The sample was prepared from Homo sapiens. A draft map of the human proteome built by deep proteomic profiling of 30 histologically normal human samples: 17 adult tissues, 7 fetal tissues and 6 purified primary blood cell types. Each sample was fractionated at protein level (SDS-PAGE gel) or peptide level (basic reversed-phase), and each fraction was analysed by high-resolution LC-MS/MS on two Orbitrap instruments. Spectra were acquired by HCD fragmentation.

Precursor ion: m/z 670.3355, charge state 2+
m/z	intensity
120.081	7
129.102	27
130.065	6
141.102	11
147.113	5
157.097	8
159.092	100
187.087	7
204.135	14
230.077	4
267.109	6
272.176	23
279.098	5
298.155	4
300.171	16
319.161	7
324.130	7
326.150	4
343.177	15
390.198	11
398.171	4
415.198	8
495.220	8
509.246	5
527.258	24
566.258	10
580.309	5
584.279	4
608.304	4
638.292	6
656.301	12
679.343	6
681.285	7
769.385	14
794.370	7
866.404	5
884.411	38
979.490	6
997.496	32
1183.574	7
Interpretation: (+43.01)-IWLDIEHADGK, near certain
Elemental formula: C60H90N16O19
Matched intensity: 80%
Bonds covered: 10 of 10
From protein: Neutral alpha-glucosidase AB (GANAB, Q14697)
Location: 426-436
Protein's organism: Homo sapiens
Measured neutral mass: 1338.656 Da
Residues the ladder does not order: none
Peaks accounted for:
m/z 129.102: a1
m/z 147.113: y1
m/z 157.097: b1
m/z 159.092: immonium W
m/z 204.135: y2
m/z 267.109: internal EH
m/z 272.176: internal WL-CO
m/z 300.171: internal WL
m/z 319.161: y3
m/z 324.130: internal HAD
m/z 343.177: b2
m/z 390.198: y4
m/z 415.198: internal WLD
m/z 495.220: internal DIEH
m/z 509.246: y5-H2O
m/z 527.258: y5
m/z 638.292: y6-H2O
m/z 656.301: y6
m/z 769.385: y7
m/z 866.404: y8-H2O
m/z 884.411: y8
m/z 979.490: y9-H2O
m/z 997.496: y9
m/z 1183.574: y10